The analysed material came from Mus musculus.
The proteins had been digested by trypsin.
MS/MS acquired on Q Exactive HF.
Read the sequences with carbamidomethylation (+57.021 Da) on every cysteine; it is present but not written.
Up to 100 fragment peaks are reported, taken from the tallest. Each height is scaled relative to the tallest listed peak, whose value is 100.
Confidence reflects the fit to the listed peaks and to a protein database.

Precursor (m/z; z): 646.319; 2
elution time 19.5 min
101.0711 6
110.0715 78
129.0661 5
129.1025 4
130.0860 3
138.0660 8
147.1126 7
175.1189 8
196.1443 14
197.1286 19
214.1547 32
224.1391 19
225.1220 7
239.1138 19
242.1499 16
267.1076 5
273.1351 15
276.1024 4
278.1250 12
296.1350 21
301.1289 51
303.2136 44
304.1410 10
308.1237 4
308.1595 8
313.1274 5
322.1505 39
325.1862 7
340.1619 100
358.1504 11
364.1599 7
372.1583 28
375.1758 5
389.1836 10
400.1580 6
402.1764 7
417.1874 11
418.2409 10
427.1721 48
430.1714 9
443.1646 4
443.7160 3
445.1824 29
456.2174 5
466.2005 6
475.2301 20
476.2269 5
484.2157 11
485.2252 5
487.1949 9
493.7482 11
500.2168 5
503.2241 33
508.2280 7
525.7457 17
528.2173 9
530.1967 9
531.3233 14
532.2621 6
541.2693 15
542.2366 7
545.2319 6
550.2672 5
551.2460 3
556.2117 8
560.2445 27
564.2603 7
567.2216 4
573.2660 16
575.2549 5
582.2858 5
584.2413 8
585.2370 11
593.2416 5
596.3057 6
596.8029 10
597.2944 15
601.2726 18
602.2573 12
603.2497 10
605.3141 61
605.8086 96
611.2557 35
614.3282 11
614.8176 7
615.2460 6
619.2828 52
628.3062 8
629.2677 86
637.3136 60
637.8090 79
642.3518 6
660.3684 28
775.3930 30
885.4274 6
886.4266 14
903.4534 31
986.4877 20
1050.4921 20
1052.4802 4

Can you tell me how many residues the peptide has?
The peptide has 10 residues.

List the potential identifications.
QLM[+15.9949]QDELDRK - confident

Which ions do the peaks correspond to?
147.1126,y1
303.2136,y2
418.2409,y3
531.3233,y4
660.3684,y5
775.3930,y6
903.4534,y7
1050.4921,y8
525.7457,y8++
582.2858,y9++
242.1499,b2
389.1836,b3
573.2660,b9++
129.1025,y1-H2O
130.0860,y1-NH3
642.3518,y5-H2O
886.4266,y7-NH3
443.7160,y7-NH3++
986.4877,y8-CH4SO
493.7482,y8-CH4SO++
224.1391,b2-H2O
225.1220,b2-NH3
325.1862,b3-CH4SO
372.1583,b3-NH3
500.2168,b4-NH3
615.2460,b5-NH3
564.2603,b9-H2O++
101.0711,a1
214.1547,a2
637.3136,precursor-H2O++
637.8090,precursor-NH3++

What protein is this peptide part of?
Unconventional myosin-Va (Myo5a, Q99104), residues 1170 to 1179.

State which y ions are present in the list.
y1, y2, y3, y4, y5, y6, y7, y8 and y9.